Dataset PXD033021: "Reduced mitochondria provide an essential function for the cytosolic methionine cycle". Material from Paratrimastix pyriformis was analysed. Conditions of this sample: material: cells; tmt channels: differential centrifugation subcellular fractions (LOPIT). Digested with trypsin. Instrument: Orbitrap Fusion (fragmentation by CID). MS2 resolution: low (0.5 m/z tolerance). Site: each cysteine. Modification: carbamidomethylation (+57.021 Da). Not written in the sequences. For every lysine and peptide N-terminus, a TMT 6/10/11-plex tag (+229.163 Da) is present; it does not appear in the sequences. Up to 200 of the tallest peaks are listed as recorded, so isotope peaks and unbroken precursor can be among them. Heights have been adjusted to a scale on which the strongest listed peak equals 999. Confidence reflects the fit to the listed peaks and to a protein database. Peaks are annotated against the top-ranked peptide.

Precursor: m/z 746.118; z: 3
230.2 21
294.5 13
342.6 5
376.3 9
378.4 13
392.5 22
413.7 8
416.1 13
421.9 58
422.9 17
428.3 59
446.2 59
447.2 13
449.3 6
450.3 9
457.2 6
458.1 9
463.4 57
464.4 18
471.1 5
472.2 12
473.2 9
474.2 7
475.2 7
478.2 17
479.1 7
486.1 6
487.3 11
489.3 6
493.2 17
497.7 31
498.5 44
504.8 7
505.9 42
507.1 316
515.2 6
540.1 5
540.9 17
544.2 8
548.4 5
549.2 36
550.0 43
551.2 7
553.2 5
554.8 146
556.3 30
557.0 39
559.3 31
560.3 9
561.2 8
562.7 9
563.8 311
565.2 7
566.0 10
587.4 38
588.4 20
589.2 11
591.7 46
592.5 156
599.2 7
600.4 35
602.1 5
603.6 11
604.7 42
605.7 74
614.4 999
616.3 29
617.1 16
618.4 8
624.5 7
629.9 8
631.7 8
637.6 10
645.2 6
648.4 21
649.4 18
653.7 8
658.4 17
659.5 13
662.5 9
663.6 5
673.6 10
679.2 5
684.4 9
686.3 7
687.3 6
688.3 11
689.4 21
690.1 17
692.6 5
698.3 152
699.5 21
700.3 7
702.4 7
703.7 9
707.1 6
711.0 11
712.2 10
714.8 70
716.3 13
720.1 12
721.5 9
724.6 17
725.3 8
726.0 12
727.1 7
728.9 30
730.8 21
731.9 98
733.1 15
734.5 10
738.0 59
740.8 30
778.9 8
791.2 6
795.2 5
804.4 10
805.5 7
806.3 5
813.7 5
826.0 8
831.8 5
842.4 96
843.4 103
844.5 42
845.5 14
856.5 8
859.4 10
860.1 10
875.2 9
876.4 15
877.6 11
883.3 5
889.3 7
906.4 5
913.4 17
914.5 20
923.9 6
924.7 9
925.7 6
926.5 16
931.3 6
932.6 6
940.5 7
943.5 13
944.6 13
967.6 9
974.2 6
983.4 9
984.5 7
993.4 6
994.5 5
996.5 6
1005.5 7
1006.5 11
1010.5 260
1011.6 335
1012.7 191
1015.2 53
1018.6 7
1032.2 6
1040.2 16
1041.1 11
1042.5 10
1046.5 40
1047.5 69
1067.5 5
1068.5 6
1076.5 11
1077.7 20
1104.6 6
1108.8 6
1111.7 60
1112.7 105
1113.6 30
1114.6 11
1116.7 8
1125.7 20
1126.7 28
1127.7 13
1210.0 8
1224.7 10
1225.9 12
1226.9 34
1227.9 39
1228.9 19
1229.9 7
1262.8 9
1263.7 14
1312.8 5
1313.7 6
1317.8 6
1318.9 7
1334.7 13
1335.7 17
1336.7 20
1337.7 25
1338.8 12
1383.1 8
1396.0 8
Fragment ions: 559.3 [y5+], 842.4 [y8+], 421.9 [y8++], 1010.5 [y10+], 505.9 [y10++], 1111.7 [y11+], 556.3 [y11++], 587.4 [b1+], 392.5 [b3++], 463.4 [b5++], 507.1 [b6++], 563.8 [b7++], 1226.9 [b8+], 614.4 [b8++], 698.3 [b10++], 560.3 [y5+ isotope]
Interpretation: KPVAASITPAPSVSVTPR (0.99)
Modified residues: only the fixed ones | Molecular formula: C95[13C]8H176N24[15N]2O28 | Theoretical neutral mass: 2235.3356 Da | Source protein: GntP family permease (PAPYR_10016, A0ABQ8U6Y8) | Neutral mass: 2235.332 Da